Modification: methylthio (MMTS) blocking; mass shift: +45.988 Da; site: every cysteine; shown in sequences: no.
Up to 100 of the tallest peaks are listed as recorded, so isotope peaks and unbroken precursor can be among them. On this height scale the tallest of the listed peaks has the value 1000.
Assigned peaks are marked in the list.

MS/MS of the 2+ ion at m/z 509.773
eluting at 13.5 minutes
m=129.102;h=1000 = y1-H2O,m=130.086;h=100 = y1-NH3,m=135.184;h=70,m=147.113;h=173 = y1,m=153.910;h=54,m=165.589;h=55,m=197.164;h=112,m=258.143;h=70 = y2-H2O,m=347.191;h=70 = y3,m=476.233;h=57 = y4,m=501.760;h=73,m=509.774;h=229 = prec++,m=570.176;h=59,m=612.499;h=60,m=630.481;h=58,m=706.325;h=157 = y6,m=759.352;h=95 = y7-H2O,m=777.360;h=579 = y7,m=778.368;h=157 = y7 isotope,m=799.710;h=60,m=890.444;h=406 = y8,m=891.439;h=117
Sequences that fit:
  KLATEEAEK, 99%
Modifications: none; Elemental formula: C43H75N11O17; Share of listed intensity explained: 81%; Termini: one end was not made by the enzyme; Order not shown by the fragments: T4-E5, A7-E8

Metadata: Organism: Marchantia polymorpha. The protein sample was treated with trypsin for digestion. The mass spectrometer used was Orbitrap Exploris 480, with HCD as the fragmentation method.